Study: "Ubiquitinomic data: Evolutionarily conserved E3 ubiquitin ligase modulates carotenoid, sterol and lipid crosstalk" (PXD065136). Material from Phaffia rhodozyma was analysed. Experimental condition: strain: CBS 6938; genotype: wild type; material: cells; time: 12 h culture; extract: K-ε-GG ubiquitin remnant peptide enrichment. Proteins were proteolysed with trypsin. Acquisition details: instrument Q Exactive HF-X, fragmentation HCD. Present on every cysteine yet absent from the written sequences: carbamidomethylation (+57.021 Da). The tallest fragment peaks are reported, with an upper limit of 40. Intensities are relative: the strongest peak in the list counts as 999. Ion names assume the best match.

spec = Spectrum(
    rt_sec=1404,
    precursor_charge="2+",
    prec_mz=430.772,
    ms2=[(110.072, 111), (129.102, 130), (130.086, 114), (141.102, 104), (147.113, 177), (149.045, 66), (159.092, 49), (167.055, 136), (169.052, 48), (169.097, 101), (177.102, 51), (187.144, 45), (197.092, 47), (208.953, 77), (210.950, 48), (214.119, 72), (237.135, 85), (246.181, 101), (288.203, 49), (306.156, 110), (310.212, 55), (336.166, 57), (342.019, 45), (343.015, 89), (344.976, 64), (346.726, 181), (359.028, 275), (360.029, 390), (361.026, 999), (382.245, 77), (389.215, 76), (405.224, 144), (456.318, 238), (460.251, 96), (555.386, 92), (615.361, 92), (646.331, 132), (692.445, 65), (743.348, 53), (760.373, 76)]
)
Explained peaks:
| m/z | ion |
|---|---|
| 147.113 | y1 +K |
| 246.181 | y2 +V |
| 456.318 | y4 +PI |
| 555.386 | y5 +V |
| 692.445 | y6 +H |
| 346.726 | y6++ |
| 382.245 | y7++ +A |
| 169.097 | b2 +PA |
| 306.156 | b3 +H |
| 405.224 | b4 +V |
| 615.361 | b6 +PI |
| 129.102 | y1-H2O |
| 130.086 | y1-NH3 |
| 141.102 | a2 |
| 310.212 | internal-VPI |
| 110.072 | imm. H |
Top candidate: PAHVPIVK, probability 99%
Formula: C41H69N11O9; Explained intensity: 38%; Bond coverage: 6 of 7; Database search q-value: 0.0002; Protein: 60s ribosomal protein l32 (A0A0F7SUB6); Taxon: Phaffia rhodozyma; Measured neutral mass: 859.529 Da; Order not fixed by the main ion series: P5-I6
Looks chimeric with: VNWANQK (2+, m/z 430.23): b2 214.119, y3 389.215, y4 460.251, y5 646.331, y6 760.373